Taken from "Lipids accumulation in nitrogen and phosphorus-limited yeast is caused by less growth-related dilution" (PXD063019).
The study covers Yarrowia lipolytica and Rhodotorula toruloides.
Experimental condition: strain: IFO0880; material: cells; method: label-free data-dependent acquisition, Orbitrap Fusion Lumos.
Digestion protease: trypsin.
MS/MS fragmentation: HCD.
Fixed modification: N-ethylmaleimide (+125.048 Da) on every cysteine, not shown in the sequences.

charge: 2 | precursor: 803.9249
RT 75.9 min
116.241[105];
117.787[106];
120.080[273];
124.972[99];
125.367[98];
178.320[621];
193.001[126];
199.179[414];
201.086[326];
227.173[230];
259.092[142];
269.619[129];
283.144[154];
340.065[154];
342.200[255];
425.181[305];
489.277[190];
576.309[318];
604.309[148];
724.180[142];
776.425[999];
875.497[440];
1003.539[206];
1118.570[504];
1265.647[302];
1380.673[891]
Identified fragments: 576.309 (y5), 776.425 (y7), 875.497 (y8), 1003.539 (y9), 1265.647 (y11), 1380.673 (y12), 227.173 (b2), 342.200 (b3), 489.277 (b4), 604.309 (b5), 1118.570 (b10), 199.179 (a2), 120.080 (imm F)
Call: IIDFDQVSLSSLNR
Estimated confidence: firm, 99%
Close rivals: none
Modifications: none; Chemical formula: C70H115N19O24; Calculated mass: 1605.8362 Da; Mass error: -0.6 ppm; Matched intensity: 67%; Bond coverage: 8 of 13; Neutral mass: 1605.835 Da; Residues the ladder does not order: S8-L9, S11-R14